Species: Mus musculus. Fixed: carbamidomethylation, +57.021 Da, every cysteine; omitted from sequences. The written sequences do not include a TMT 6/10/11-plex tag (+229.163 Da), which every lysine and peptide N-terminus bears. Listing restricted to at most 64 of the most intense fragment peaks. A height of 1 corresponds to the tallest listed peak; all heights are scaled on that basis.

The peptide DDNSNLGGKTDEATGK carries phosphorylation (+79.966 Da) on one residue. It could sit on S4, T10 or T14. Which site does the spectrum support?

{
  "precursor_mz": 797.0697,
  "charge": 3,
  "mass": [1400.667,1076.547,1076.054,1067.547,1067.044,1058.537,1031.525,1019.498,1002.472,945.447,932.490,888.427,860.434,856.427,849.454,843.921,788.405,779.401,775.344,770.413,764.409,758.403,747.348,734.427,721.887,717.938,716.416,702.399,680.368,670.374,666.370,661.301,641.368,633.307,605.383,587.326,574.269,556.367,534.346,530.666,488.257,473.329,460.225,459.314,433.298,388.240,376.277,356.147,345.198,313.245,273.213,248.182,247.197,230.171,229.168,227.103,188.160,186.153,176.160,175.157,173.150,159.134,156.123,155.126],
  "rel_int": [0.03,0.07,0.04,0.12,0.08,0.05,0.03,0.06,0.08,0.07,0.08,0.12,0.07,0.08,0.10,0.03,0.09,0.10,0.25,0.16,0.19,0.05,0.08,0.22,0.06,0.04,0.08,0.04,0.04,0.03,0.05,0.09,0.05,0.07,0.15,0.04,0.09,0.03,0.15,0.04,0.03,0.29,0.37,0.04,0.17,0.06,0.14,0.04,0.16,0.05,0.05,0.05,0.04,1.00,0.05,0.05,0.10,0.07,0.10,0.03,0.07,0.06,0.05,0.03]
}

T10 carries the modification: DDNSNLGGKT[+79.9663]DEATGK. T10, not T14, is consistent with y_3 at 534.346, y_4 at 605.383 and y_5 at 734.427. Judged by b_4 at 661.301, b_5 at 775.344 and b_6 at 888.427, the fit is to T10 and not to S4.

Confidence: 0.99
Annotated peaks:
m/z 376.277: y_1 +K
m/z 433.298: y_2 +G
m/z 534.346: y_3 +T
m/z 605.383: y_4 +A
m/z 734.427: y_5 +E
m/z 849.454: y_6 +D
m/z 345.198: b_1 +D
m/z 460.225: b_2 +D
m/z 574.269: b_3 +N
m/z 661.301: b_4 +S
m/z 775.344: b_5 +N
m/z 888.427: b_6 +L
m/z 945.447: b_7 +G
m/z 1002.472: b_8 +G
m/z 680.368: b_9++ +K
m/z 716.416: y_5-H2O
m/z 932.490: y_7-H3PO4
m/z 702.399: y_10-H3PO4++
m/z 721.887: b_10-H3PO4++
m/z 779.401: b_11-H3PO4++
m/z 843.921: b_12-H3PO4++
m/z 633.307: a_4
m/z 747.348: a_5
m/z 860.434: a_6
m/z 764.409: precursor-H3PO4+++
m/z 230.171: cleaved tag